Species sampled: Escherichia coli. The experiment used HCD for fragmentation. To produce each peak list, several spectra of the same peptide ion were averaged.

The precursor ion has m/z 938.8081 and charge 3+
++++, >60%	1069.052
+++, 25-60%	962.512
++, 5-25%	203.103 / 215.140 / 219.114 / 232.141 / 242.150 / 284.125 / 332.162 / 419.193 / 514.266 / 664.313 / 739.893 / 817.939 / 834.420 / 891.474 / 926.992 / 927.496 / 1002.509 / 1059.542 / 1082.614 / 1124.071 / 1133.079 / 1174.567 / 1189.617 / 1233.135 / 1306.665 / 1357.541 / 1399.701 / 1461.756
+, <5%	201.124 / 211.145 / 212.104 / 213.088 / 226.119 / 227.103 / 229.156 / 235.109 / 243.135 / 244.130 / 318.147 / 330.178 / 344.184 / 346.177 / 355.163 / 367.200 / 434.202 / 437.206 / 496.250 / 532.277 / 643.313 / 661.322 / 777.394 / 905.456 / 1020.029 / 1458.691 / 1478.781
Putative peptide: TTFSLEPDAAFGVPSPDLIQYFSRR
Estimated confidence: 0.90
PTMs: none
Calculated mass: 2813.4024 Da
Intensity explained: 52%
Cleavages seen: 11 of 24
Protein: FKBP-type 16 kDa peptidyl-prolyl cis-trans isomerase (fkpB, P0AEM0)
Protein positions: 61-85
Stretches of unproven order: E6-P7, G12-V13, P14-D17, L18-R25
Fragment annotation:
y8	1082.614
y12	1478.781
y12^2	739.893
y14^2	817.939
y15^2	891.474
y16^2	926.992
y17^2	962.512
y18^2	1020.029
y20^2	1133.079
y21^2	1189.617
y22^2	1233.135
y23^2	1306.665
b2	203.103
b4	437.206
y12-NH3	1461.756
y19-H2O^2	1059.542
y20-H2O^2	1124.071
b3-H2O	332.162
b4-H2O	419.193
b5-H2O	532.277
b6-H2O	661.322
SL internal	201.124
PD internal	213.088
LE-CO internal	215.140
AF internal	219.114
EP internal	227.103
FS internal	235.109
IQ internal	242.150
LE internal	243.135
PDA internal	284.125
PDAA internal	355.163
y16^2 M+1	927.496